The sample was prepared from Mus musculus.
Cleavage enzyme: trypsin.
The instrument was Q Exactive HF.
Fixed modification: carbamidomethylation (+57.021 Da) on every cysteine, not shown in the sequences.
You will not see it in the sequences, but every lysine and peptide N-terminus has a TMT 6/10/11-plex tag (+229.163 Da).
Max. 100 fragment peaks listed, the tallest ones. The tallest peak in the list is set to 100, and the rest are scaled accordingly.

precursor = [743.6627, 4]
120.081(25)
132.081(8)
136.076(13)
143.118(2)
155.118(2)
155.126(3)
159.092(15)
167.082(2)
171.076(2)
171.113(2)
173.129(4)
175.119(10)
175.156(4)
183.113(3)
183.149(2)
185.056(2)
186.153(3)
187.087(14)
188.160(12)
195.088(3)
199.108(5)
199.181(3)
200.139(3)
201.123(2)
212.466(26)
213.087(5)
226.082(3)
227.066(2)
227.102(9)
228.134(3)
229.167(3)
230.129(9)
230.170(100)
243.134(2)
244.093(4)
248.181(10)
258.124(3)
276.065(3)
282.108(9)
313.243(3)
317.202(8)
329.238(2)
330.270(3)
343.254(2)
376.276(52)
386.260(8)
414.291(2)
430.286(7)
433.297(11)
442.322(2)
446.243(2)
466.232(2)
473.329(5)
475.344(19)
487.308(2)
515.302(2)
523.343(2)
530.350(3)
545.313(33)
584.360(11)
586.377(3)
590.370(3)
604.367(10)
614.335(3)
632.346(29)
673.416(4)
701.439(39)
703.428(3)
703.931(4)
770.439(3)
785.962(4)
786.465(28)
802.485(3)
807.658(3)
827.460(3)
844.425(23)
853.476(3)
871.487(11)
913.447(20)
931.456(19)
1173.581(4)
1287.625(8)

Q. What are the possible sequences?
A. SIDSPDSLENIPEKWTPEVK, 99%

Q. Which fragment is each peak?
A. 159.09 -> W immonium, 171.11 -> internal TP-CO, 173.13 -> internal SL-CO, 183.11 -> internal SL-H2O, 199.11 -> internal TP, 200.14 -> internal NI-CO, 201.12 -> internal SL, 213.09 -> internal PD, 226.08 -> internal EN-H2O, 227.10 -> internal PE, 228.13 -> internal NI, 230.17 -> whole tag, 243.13 -> internal LE, 244.09 -> internal EN, 317.20 -> b1, 376.28 -> y1, 430.29 -> b2, 475.34 -> y2, 487.31 -> internal EK, 545.31 -> b3, 584.36 -> internal PEK, 586.38 -> y3-H2O, 614.34 -> b4-H2O, 632.35 -> b4, 673.42 -> y7++, 701.44 -> y4, 770.44 -> internal PEKW, 786.47 -> y9++, 802.49 -> y5, 844.43 -> b6, 871.49 -> internal PEKWT, 913.45 -> b7-H2O, 931.46 -> b7, 1173.58 -> b9, 1287.63 -> b10

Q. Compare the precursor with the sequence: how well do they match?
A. Calculated m/z: 743.6612; error: +2.0 ppm.